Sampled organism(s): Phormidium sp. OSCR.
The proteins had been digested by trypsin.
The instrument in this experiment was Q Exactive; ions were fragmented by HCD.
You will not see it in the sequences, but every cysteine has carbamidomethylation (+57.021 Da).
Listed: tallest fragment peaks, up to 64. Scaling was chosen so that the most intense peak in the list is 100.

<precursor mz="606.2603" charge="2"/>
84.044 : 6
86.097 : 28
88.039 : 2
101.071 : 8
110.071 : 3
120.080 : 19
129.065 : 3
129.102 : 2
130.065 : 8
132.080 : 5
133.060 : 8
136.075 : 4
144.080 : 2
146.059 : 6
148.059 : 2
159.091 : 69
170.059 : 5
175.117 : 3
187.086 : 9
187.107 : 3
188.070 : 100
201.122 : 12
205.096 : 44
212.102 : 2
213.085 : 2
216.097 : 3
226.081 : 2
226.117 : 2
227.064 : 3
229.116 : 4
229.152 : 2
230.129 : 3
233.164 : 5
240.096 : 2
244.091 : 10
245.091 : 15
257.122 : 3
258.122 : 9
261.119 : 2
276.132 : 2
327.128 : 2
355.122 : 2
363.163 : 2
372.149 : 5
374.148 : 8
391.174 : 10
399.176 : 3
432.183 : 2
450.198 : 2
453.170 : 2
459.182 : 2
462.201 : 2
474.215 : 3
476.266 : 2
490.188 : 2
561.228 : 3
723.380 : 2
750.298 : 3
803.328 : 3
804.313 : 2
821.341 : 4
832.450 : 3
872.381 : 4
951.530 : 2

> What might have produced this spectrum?
1) DQQSSGFAWW (prob. 0.99)

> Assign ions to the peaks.
205.10 (y1); 391.17 (y2); 244.09 (b2); 372.15 (b3); 459.18 (b4); 750.30 (b7); 821.34 (b8); 187.09 (y1-H2O); 226.08 (b2-H2O); 227.06 (b2-NH3); 355.12 (b3-NH3); 803.33 (b8-H2O); 804.31 (b8-NH3); 88.04 (a1); 216.10 (a2); 276.13 (int(GFA)); 363.16 (int(SGFA)); 84.04 (Q-NH3 immonium); 101.07 (Q immonium); 120.08 (F immonium); 159.09 (W immonium)